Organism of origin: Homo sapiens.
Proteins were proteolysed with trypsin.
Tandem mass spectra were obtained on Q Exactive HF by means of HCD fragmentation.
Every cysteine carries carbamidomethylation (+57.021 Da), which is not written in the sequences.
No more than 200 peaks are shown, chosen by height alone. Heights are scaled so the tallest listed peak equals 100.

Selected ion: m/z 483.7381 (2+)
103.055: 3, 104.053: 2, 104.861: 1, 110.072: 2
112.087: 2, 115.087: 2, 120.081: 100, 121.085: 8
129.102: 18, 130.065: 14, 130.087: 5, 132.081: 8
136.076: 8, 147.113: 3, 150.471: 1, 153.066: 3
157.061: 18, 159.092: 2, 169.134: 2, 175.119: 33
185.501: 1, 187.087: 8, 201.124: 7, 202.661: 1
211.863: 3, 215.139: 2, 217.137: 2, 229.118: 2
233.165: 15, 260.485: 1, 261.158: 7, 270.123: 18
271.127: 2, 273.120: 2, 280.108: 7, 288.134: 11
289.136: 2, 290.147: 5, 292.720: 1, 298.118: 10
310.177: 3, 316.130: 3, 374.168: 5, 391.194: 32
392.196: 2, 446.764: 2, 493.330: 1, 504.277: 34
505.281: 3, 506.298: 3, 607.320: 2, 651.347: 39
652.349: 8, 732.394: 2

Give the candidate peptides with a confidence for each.
1. EWFLTDR: 99%

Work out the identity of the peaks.
  175.119 y1
  290.147 y2
  391.194 y3
  504.277 y4
  651.347 y5
  316.130 b2
  273.120 y2-NH3
  374.168 y3-NH3
  298.118 b2-H2O
  288.134 a2
  215.139 LT internal
  233.165 FL-CO internal
  261.158 FL internal
  112.087 R-NH3 immonium
  120.081 F immonium
  159.092 W immonium
  121.085 F immonium M+1
  289.136 a2 M+1
  392.196 y3 M+1
  505.281 y4 M+1
  652.349 y5 M+1

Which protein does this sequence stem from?
Basal cell adhesion molecule (BCAM, P50895), residues 65 to 71.

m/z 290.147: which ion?
At m/z 290.147: y2, corresponding to the last 2 residues (DR), charge 1+.